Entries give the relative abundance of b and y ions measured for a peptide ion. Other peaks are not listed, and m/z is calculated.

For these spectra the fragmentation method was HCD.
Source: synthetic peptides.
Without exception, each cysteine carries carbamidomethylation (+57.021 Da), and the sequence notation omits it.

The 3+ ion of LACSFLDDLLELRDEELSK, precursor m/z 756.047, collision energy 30
<peaks>
[147.113, 76] = y(1)
[185.128, 256] = b(2)
[234.145, 153] = y(2)
[345.159, 193] = b(3)
[347.229, 82] = y(3)
[476.271, 32] = y(4)
[495.267, 49] = y(8)++
[559.788, 35] = y(9)++
[605.314, 42] = y(5)
[672.872, 135] = y(11)++
[730.386, 180] = y(12)++
[787.899, 447] = y(13)++
[844.441, 691] = y(14)++
[917.975, 703] = y(15)++
[961.491, 999] = y(16)++
[989.526, 46] = y(8)
[1041.507, 819] = y(17)++
[1077.025, 328] = y(18)++
[1118.569, 60] = y(9)
[1231.653, 43] = y(10)
</peaks>

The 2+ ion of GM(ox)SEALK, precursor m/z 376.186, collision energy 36
<peaks>
[147.113, 999] = y(1)
[205.064, 161] = b(2)
[260.197, 434] = y(2)
[292.096, 27] = b(3)
[331.234, 430] = y(3)
[460.277, 85] = y(4)
[547.309, 280] = y(5)
</peaks>

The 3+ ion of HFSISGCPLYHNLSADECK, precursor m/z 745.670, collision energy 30
<peaks>
[147.113, 258] = y(1)
[285.135, 999] = b(2)
[307.143, 459] = y(2)
[372.167, 133] = b(3)
[436.186, 196] = y(3)
[537.238, 222] = y(9)++
[551.213, 47] = y(4)
[618.769, 55] = y(10)++
[622.250, 147] = y(5)
[650.301, 158] = b(11)++
[707.322, 74] = b(12)++
[709.282, 232] = y(6)
[723.838, 286] = y(12)++
[763.864, 71] = b(13)++
[789.335, 321] = b(7)
[807.380, 49] = b(14)++
[822.366, 162] = y(7)
[832.364, 156] = y(14)++
[875.880, 309] = y(15)++
[900.412, 74] = b(16)++
[932.422, 142] = y(16)++
[936.409, 373] = y(8)
[975.938, 750] = y(17)++
[999.472, 167] = b(9)
[1049.472, 320] = y(18)++
[1073.468, 414] = y(9)
[1162.535, 197] = b(10)
[1236.531, 207] = y(10)
[1446.668, 79] = y(12)
</peaks>

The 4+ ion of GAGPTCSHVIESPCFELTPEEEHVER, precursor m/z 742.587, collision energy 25
<peaks>
[129.066, 123] = b(2)
[175.119, 40] = y(1)
[186.087, 27] = b(3)
[490.735, 30] = b(10)++
[512.738, 387] = y(8)++
[540.289, 31] = y(4)
[555.256, 31] = b(11)++
[563.262, 182] = y(9)++
[591.270, 999] = y(14)+++
[598.772, 110] = b(12)++
[619.804, 126] = y(10)++
[620.281, 257] = y(15)+++
[647.298, 42] = b(13)++
[663.295, 42] = y(16)+++
[684.326, 136] = y(11)++
[727.314, 41] = b(14)++
[757.860, 178] = y(12)++
[808.709, 24] = y(20)+++
[837.875, 111] = y(13)++
[865.369, 119] = b(16)++
[886.401, 400] = y(14)++
[895.735, 68] = y(22)+++
[927.417, 32] = y(7)
[928.086, 181] = y(23)+++
[929.917, 153] = y(15)++
[947.094, 345] = y(24)+++
[972.435, 38] = b(18)++
[994.439, 105] = y(16)++
[1024.469, 489] = y(8)
[1109.504, 74] = b(11)
[1125.517, 129] = y(9)
[1196.536, 161] = b(12)
</peaks>

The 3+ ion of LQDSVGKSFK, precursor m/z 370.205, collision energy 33
<peaks>
[147.113, 302] = y(1)
[242.150, 86] = b(2)
[283.668, 51] = y(5)++
[294.181, 196] = y(2)
[333.203, 94] = y(6)++
[357.177, 29] = b(3)
[376.719, 78] = y(7)++
[381.213, 431] = y(3)
[434.232, 65] = y(8)++
[444.209, 27] = b(4)
[509.308, 92] = y(4)
[566.330, 999] = y(5)
[665.398, 193] = y(6)
[752.430, 179] = y(7)
[867.457, 74] = y(8)
</peaks>

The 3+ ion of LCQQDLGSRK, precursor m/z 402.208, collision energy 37
<peaks>
[147.113, 94] = y(1)
[224.137, 55] = y(4)++
[274.122, 165] = b(2)
[280.679, 87] = y(5)++
[303.214, 49] = y(2)
[338.193, 27] = y(6)++
[390.246, 105] = y(3)
[402.181, 79] = b(3)
[447.267, 999] = y(4)
[530.239, 44] = b(4)
[560.352, 399] = y(5)
[645.266, 26] = b(5)
[675.378, 313] = y(6)
[803.437, 193] = y(7)
</peaks>

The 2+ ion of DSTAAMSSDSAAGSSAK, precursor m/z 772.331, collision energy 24
<peaks>
[147.113, 215] = y(1)
[305.182, 438] = y(3)
[392.214, 207] = y(4)
[446.188, 296] = b(5)
[449.235, 741] = y(5)
[520.273, 624] = y(6)
[577.229, 256] = b(6)
[591.310, 437] = y(7)
[664.261, 252] = b(7)
[678.342, 412] = y(8)
[793.369, 450] = y(9)
[880.401, 957] = y(10)
[953.352, 174] = b(10)
[967.433, 999] = y(11)
[1024.389, 233] = b(11)
[1095.426, 200] = b(12)
[1098.473, 789] = y(12)
[1169.510, 280] = y(13)
</peaks>

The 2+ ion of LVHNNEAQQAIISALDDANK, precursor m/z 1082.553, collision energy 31
<peaks>
[147.113, 125] = y(1)
[261.156, 382] = y(2)
[332.193, 397] = y(3)
[350.219, 654] = b(3)
[447.220, 439] = y(4)
[464.262, 168] = b(4)
[553.273, 226] = b(10)++
[562.247, 411] = y(5)
[578.305, 189] = b(5)
[675.331, 350] = y(6)
[707.347, 326] = b(6)
[746.368, 305] = y(7)
[778.384, 367] = b(7)
[833.400, 999] = y(8)
[906.443, 318] = b(8)
[946.484, 734] = y(9)
[976.477, 969] = y(18)++
[1034.501, 350] = b(9)
[1059.568, 318] = y(10)
[1105.538, 564] = b(10)
[1130.605, 377] = y(11)
[1218.623, 504] = b(11)
[1258.664, 187] = y(12)
[1331.707, 307] = b(12)
[1386.722, 152] = y(13)
[1418.739, 92] = b(13)
[1457.759, 209] = y(14)
[1489.776, 76] = b(14)
[1586.802, 149] = y(15)
[1700.845, 181] = y(16)
[1717.887, 96] = b(16)
[1814.888, 183] = y(17)
[1832.914, 69] = b(17)
</peaks>